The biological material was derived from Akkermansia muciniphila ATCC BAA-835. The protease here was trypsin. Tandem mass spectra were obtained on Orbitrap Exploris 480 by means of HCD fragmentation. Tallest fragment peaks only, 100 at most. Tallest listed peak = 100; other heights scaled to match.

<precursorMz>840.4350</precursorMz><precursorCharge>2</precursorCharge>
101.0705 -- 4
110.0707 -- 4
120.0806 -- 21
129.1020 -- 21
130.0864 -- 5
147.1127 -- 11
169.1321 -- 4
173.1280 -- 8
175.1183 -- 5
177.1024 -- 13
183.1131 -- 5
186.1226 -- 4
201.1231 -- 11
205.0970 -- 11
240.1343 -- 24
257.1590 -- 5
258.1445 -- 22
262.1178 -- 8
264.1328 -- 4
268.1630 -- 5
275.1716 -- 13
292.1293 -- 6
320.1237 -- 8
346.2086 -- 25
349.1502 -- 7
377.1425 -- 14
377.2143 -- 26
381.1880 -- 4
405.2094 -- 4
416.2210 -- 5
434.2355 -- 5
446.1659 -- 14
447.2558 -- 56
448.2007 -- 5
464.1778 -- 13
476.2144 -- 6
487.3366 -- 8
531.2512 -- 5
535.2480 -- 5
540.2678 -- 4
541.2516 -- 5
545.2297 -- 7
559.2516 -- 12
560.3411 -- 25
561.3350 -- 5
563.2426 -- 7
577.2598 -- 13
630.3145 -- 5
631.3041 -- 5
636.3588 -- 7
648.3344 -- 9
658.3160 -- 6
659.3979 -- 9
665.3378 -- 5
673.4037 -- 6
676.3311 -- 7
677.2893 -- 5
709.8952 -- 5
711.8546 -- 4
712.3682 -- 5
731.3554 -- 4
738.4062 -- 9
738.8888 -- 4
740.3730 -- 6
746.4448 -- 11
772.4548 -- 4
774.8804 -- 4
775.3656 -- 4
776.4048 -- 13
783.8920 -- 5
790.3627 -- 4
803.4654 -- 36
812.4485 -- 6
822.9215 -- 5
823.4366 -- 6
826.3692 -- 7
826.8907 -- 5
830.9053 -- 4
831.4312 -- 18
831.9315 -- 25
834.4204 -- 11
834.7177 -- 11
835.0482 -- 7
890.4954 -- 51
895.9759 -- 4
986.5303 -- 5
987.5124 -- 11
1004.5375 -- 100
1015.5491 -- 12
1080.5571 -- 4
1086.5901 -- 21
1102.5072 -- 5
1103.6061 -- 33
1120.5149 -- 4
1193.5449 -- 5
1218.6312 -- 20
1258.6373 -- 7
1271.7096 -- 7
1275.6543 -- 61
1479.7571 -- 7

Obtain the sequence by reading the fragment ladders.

The precursor ion (m/z 840.4350, charge 2+) has a neutral mass of 1678.855 Da.

y ladder as read from the C-terminus, with water plus a proton (19.018) as the base:
y1 147.1127: +128.0949 = K
y2 275.1716: +128.0589 = Q
y3 346.2086: +71.0370 = A
y4 447.2558: +101.0472 = T
y5 560.3411: +113.0853 = L/I
y7 746.4448: +186.1037 = a gap, perhaps S + V
y8 803.4654: +57.0206 = G
y9 890.4954: +87.0300 = S
y10 1004.5375: +114.0421 = N
y11 1103.6061: +99.0686 = V
y12 1218.6312: +115.0251 = D
y13 1275.6543: +57.0231 = G
y15 1479.7571: +204.1028 = a gap, perhaps F + G
Whole peptide (MH+) minus the last y ion: 200.11 = a gap, perhaps L/I + S, or T + V

b series read N-terminus first; origin at a proton (1.007):
b2 201.1231: +200.1158 = a gap, perhaps L/I + S, or T + V
b3 258.1445: +57.0214 = G
b4 405.2094: +147.0649 = F
b6 577.2598: +172.0504 = a gap, perhaps D + G
b7 676.3311: +99.0713 = V
b? 1120.5149: +444.1838 = a gap that this step does not resolve

Putting the steps together: <200.1158>GFGDVNSG<186.1037>LTAQK. This is not a full sequence. Any L could be I.

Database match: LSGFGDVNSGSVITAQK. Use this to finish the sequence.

LS weighs 200.116, for the gap of 200.1158.
SV weighs 186.100, for the gap of 186.1037.
Whole peptide: calculated 1678.853 Da, measured 1678.855.

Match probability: 0.99
Assigned peaks: 101.0705 imm. Q, 120.0806 imm. F, 129.1020 y1-H2O+, 130.0864 y1-NH3+, 147.1127 y1+, 173.1280 a2+, 177.1024 int. GF-CO, 183.1131 b2-H2O+, 201.1231 b2+, 205.0970 int. GF, 240.1343 b3-H2O+, 257.1590 y2-H2O+, 258.1445 b3+, 262.1178 int. GFG, 275.1716 y2+, 292.1293 int. SGF, 320.1237 int. FGD, 346.2086 y3+, 349.1502 int. SGFG, 377.1425 int. GFGD, 405.2094 b4+, 447.2558 y4+, 559.2516 b6-H2O+, 560.3411 y5+, 577.2598 b6+, 648.3344 a7+, 658.3160 b7-H2O+, 676.3311 b7+, 740.3730 y15++, 746.4448 y7+, 774.8804 y16-H2O++, 783.8920 y16++, 803.4654 y8+, 831.4312 parent-H2O++, 831.9315 parent-H2O++ iso1, 890.4954 y9+, 986.5303 y10-H2O+, 987.5124 y10-NH3+, 1004.5375 y10+, 1086.5901 y11-NH3+, 1102.5072 b12-H2O+, 1103.6061 y11+, 1120.5149 b12+, 1218.6312 y12+, 1258.6373 y13-NH3+, 1275.6543 y13+, 1479.7571 y15+